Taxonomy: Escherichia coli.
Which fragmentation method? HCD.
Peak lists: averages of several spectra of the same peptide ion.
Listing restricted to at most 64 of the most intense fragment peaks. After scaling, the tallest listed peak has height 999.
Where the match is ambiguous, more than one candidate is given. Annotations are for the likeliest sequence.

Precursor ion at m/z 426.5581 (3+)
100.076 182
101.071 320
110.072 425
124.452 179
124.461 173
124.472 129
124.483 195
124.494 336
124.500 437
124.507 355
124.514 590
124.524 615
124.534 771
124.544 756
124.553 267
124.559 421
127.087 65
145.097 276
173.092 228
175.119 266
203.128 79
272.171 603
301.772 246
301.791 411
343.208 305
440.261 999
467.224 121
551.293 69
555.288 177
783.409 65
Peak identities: {"immonium Q": 101.071, "a2": 145.097, "b2": 173.092, "y1": 175.119, "y3": 343.208, "y4": 440.261, "int. PPQSG": 467.224, "y5-NH3": 551.293, "y8": 783.409}
Hits: {"ATPPQSGAQPPAR": "strong"}
Modifications: none; Protein: Cell shape-determining protein MreC (mreC, P16926); Residues: 350-362; Protein's organism: Escherichia coli; Residues whose order the peaks leave open: A1-T2, P3-Q5, S6-Q9, P11-A12